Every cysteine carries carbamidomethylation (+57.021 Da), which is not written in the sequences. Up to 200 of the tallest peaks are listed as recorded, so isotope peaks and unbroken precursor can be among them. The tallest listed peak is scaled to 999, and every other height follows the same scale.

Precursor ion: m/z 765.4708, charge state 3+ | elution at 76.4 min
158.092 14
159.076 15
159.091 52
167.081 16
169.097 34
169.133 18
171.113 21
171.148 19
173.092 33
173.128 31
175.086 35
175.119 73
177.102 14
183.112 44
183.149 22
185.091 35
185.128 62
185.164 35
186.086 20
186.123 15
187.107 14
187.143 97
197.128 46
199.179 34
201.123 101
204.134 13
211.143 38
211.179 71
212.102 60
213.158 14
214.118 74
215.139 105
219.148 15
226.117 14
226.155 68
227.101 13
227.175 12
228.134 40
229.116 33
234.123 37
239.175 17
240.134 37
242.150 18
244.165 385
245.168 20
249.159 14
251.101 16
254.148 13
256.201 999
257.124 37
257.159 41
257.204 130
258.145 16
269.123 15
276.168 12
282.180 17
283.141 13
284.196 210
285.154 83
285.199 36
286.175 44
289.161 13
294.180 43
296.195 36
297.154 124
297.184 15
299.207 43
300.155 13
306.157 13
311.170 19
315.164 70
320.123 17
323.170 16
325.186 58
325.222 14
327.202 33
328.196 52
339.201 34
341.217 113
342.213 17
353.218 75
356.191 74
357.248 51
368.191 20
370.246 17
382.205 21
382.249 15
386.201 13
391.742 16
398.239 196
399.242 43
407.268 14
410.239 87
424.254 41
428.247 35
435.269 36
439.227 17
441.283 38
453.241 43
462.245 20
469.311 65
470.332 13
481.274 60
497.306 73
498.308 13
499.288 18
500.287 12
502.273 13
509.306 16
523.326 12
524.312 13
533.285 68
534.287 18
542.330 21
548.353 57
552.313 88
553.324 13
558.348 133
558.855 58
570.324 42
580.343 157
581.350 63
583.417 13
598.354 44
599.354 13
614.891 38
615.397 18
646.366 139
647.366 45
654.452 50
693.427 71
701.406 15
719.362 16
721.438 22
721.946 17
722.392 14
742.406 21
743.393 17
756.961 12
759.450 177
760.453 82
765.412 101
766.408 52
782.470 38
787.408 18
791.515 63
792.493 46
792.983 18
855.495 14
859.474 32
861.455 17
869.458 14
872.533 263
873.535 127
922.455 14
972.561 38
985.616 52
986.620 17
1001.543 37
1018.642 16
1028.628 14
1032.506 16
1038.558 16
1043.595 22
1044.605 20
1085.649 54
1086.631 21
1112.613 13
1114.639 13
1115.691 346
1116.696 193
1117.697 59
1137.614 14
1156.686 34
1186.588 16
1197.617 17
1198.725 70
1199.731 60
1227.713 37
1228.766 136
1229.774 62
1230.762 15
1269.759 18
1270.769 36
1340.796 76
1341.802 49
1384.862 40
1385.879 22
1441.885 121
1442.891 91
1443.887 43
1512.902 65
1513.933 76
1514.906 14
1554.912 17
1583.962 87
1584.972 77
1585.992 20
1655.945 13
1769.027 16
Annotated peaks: 244.165 [y2 +PK], 357.248 [y3 +L], 470.332 [y4 +L], 583.417 [y5 +I], 654.452 [y6 +A], 791.515 [y7 +H], 1018.642 [y9 +NI], 1115.691 [y10 +P], 558.348 [y10^2], 1228.766 [y11 +L], 614.891 [y11^2], 1384.862 [y13 +GV], 1441.885 [y14 +G], 756.961 [y15^2 +A], 1583.962 [y16 +A], 227.175 [b2 +LL], 284.196 [b3 +G], 398.239 [b4 +N], 497.306 [b5 +V], 598.354 [b6 +T], 782.470 [b8 +IA], 226.155 [y2-H2O], 580.343 [b6-H2O], 693.427 [b7-H2O], 199.179 [a2], 256.201 [a3], 370.246 [a4], 469.311 [a5], 171.113 [internal-LG], 173.128 [internal-VT-CO], 183.112 [internal-VT-H2O], 183.149 [internal-LP-CO], 185.128 [internal-IA], 185.164 [internal-VL-CO], 186.086 [internal-AGG], 186.123 [internal-NV-CO], 187.143 [internal-TI-CO], 197.128 [internal-TI-H2O], 201.123 [internal-VT], 211.143 [internal-LP], 212.102 [internal-PN], 213.158 [internal-VL], 214.118 [internal-NV], 215.139 [internal-TI], 228.134 [internal-NI], 257.124 [internal-AAGG], 285.154 [internal-LGN], 286.175 [internal-TIA], 297.154 [internal-NVT-H2O], 315.164 [internal-NVT], 325.186 [internal-LPN], 327.202 [internal-GGVL], 424.254 [internal-VLPN], 428.247 [internal-NVTI], 435.269 [internal-IHAI], 462.245 [internal-PNIH], 533.285 [internal-PNIHA], 646.366 [internal-PNIHAI], 245.168 [y2 iso1], 257.204 [a3 iso1], 285.199 [b3 iso1], 399.242 [b4 iso1], 498.308 [b5 iso1], 534.287 [internal-PNIHA iso1], 558.855 [y10^2 iso1], 581.350 [b6-H2O iso1], 599.354 [b6 iso1], 615.397 [y11^2 iso1], 647.366 [internal-PNIHAI iso1], 1116.696 [y10 iso1], 1117.697 [y10 iso2], 1229.774 [y11 iso1], 1442.891 [y14 iso1], 1443.887 [y14 iso2], 1584.972 [y16 iso1]
Peptide call: LLGNVTIAAGGVLPNIHAILLPK
Certainty: 99%
Mods: none | Formula: C107H184N28O27 | Intensity explained: 59% | Bond coverage: 18 of 22 | Source protein: Histone H2A (H2A-m2, B7FZS7) | Residues whose order the peaks leave open: G11-V12, N15-I16, P22-K23

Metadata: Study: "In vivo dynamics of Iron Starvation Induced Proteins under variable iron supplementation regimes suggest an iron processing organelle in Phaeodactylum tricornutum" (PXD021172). Sample from Phaeodactylum tricornutum. Experimental condition: material: cells. The protein sample was treated with trypsin for digestion. The experiment used Q Exactive Plus as its mass spectrometer.